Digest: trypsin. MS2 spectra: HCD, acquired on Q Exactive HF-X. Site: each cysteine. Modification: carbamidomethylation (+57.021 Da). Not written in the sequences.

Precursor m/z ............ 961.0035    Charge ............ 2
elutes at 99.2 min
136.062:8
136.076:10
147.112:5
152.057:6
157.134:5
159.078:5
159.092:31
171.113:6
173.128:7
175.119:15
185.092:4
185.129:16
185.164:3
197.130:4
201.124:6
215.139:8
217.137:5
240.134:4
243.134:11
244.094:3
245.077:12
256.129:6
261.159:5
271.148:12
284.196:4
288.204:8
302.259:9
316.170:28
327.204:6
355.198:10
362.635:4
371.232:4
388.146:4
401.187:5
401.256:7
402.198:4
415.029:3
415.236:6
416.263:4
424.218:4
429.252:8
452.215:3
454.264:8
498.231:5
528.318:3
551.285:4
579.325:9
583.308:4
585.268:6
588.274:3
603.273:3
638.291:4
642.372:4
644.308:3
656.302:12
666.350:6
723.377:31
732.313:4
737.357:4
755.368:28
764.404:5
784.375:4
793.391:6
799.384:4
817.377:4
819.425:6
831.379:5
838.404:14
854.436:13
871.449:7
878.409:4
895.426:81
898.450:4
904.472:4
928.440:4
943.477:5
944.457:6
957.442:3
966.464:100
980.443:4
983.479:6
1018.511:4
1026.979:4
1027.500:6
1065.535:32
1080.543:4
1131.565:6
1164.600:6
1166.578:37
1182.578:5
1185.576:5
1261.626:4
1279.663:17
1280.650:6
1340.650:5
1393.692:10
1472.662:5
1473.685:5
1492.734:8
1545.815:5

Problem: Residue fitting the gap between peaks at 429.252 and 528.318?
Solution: The peaks are 99.066 apart, matching valine (V) with residue mass 99.068.

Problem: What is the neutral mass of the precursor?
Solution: 1919.992 Da, calculated as (m/z − 1.00728) × 2.

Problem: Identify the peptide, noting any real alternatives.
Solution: LAMIVNDGTIEKLFLED (prob. 0.99)

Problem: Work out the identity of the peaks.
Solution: a2 157.134, b2 185.129, y2-H2O 245.077, b3 316.170, a4 401.256, b4 429.252, b5 528.318, b6 642.372, y6 764.404, b9-NH3 898.450, y16++ 904.472, y10 1164.600, y11-H2O 1261.626, y11 1279.663, y12 1393.692, y13 1492.734, b14 1545.815

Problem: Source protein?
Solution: Peroxyredoxin (PRX5, D8LG20), residues 172 to 188.

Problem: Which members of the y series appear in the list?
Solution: y6, y10, y11, y12, y13 and y16.